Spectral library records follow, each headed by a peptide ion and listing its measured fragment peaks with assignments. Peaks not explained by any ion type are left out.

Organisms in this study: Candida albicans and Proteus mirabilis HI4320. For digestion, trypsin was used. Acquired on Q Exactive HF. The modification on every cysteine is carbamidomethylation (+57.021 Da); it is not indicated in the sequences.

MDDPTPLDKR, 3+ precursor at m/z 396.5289
(158.093 14) = y(1)-17
(175.119 97) = y(1)
(219.079 8) = a(2)
(303.213 100) = y(2)
(314.691 7) = y(5)^2
(362.102 8) = b(3)
(418.240 12) = y(3)
(628.378 67) = y(5)
(729.427 7) = y(6)
Certainty: confident, 99%

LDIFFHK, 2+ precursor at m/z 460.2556
(120.081 74) = immonium F
(129.103 32) = y(1)-18
(201.124 100) = a(2)
(229.117 69) = b(2)
(266.162 75) = y(2)-18
(284.171 90) = y(2)
(431.239 47) = y(3)
(432.200 44) = internal FFH
Certainty: probable, 90%

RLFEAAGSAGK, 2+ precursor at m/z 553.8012
(120.081 4) = immonium F
(129.066 2) = internal AG
(129.102 100) = y(1)-18
(130.086 47) = y(1)-17
(143.081 2) = internal AA
(145.061 2) = internal GS
(147.113 41) = y(1)
(159.076 4) = internal SA
(186.124 25) = y(2)-18
(187.108 10) = y(2)-17
(198.087 6) = internal AGS-18
(204.134 64) = y(2)
(216.099 3) = internal AGS
(253.166 3) = b(2)-17
(261.159 2) = internal LF
(270.193 2) = b(2)
(275.171 18) = y(3)
(344.693 2) = b(6)^2
(348.158 2) = internal FEA
(362.203 8) = y(4)
(389.266 3) = a(3)
(417.262 4) = b(3)
(419.224 6) = y(5)
(490.264 3) = y(6)
(518.307 3) = a(4)
(529.278 4) = b(4)-17
(543.283 2) = y(7)-18
(546.304 17) = b(4)
(561.300 3) = y(7)
(589.347 4) = a(5)
(600.316 4) = b(5)-17
(617.341 23) = b(5)
(660.383 7) = a(6)
(671.347 3) = b(6)-17
(688.379 10) = b(6)
(690.339 3) = y(8)
(717.403 8) = a(7)
(728.365 3) = b(7)-17
(745.399 26) = b(7)
(804.434 18) = a(8)
(814.421 12) = b(8)-18
(832.429 24) = b(8)
(837.415 3) = y(9)
(875.471 37) = a(9)
(903.466 11) = b(9)
(932.490 13) = y(10)-18
(943.454 2) = b(10)-17
(960.490 14) = b(10)
Certainty: confident, 99%